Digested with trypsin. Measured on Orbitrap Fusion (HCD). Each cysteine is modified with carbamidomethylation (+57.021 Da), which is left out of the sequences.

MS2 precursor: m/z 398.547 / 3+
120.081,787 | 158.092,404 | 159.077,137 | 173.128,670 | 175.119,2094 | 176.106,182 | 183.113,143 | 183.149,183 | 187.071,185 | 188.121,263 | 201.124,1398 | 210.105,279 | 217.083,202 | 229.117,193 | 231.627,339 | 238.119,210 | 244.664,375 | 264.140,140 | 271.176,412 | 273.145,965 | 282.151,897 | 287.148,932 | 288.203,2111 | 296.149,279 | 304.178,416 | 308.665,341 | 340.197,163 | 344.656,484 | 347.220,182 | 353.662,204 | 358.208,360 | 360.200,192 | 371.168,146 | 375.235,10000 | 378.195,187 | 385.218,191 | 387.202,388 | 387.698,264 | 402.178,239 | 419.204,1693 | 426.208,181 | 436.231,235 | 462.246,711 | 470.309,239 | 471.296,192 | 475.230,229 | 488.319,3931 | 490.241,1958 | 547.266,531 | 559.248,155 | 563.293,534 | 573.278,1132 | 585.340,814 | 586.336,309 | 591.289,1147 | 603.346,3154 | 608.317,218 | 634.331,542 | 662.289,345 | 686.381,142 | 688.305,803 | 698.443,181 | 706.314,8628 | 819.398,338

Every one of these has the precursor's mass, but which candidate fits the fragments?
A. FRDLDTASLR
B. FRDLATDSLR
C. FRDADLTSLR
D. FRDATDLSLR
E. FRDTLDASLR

D; FRDATDLSLR.

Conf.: near certain, 99%
Explained peaks: 120.081 imm F | 158.092 y1-NH3 | 159.077 internal DA-CO | 173.128 internal LS-CO | 175.119 y1 | 183.113 internal LS-H2O | 187.071 internal DA | 188.121 y3++ | 201.124 internal LS | 210.105 b3++ | 217.083 internal TD | 229.117 internal DL | 244.664 y4++ | 271.176 y2-NH3 | 287.148 b2-NH3 | 288.203 y2 | 296.149 b5++ | 304.178 b2 | 344.656 b6-H2O++ | 353.662 b6++ | 358.208 y3-NH3 | 375.235 y3 | 402.178 b3-NH3 | 419.204 b3 | 462.246 a4 | 470.309 y4-H2O | 471.296 y4-NH3 | 488.319 y4 | 490.241 b4 | 563.293 a5 | 573.278 b5-H2O | 585.340 y5-H2O | 591.289 b5 | 603.346 y5 | 686.381 y6-H2O | 688.305 b6-H2O | 706.314 b6 | 819.398 b7